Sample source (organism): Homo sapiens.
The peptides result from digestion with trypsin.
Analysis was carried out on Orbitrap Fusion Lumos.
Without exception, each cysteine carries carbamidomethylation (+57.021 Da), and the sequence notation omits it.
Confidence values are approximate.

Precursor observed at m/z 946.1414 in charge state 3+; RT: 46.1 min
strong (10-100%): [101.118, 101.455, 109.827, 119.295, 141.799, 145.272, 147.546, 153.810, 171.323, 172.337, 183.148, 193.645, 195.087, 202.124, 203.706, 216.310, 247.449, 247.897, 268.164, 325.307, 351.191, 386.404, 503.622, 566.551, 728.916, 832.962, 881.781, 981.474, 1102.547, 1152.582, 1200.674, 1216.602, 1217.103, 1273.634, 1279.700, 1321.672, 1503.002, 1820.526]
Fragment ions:
1200.674	y10
981.474	y16^2
1152.582	y20^2
1216.602	y22^2
1321.672	y24^2
195.087	b2
1217.103	y22^2 iso1
Rank 1: GHPLGATGLAQCAELCWQLRGEAGKR [60%]
Neutral mass: 2835.402 Da